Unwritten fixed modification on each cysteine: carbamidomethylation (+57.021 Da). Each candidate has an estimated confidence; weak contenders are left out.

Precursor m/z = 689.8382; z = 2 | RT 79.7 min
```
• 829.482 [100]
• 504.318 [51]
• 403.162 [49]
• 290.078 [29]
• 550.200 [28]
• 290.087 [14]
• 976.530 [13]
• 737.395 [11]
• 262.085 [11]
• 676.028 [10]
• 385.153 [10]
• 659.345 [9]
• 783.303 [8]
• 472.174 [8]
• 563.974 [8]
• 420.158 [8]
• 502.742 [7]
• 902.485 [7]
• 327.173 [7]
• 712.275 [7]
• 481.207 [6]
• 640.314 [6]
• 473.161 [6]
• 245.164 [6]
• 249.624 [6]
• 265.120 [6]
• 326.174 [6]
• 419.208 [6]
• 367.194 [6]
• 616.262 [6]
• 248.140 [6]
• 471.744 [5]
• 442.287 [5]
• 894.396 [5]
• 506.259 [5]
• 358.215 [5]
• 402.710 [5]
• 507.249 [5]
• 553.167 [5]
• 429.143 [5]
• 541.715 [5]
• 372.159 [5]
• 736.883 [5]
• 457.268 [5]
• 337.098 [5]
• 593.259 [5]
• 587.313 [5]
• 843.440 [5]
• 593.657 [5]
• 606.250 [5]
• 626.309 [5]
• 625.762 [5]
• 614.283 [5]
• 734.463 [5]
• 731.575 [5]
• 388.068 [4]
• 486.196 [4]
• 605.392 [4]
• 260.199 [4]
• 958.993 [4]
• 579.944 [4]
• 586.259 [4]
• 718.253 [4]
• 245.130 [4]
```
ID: CELM(+15.99)PEVPFLK [secure, 99%]
Modified residues: oxidation on M4; Formula: C62H99N13O18S2; Theoretical neutral mass: 1377.6672 Da; Precursor error: -3.9 ppm; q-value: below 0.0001; Protein match: Meiotically up-regulated gene 190 protein (mug190, Q9USG8); Taxon: Schizosaccharomyces pombe
Labelled peaks: 245.130 [internal PF], 260.199 [y2], 262.085 [a2], 290.078 [b2], 326.174 [internal PEV], 358.215 [internal PFL], 385.153 [b3-H2O], 403.162 [b3], 504.318 [y4], 550.200 [b4], 829.482 [y7], 976.530 [y8]

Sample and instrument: Species sampled: Schizosaccharomyces pombe 927. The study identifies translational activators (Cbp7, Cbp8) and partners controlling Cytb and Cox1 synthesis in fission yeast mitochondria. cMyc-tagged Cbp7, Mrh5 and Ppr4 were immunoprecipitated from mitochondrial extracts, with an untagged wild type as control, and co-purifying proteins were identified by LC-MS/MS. Conditions of this sample: material: mitochondria; extract: anti-cMyc immunoprecipitate. Cleavage enzyme: trypsin. Note that the instrument was timsTOF Pro.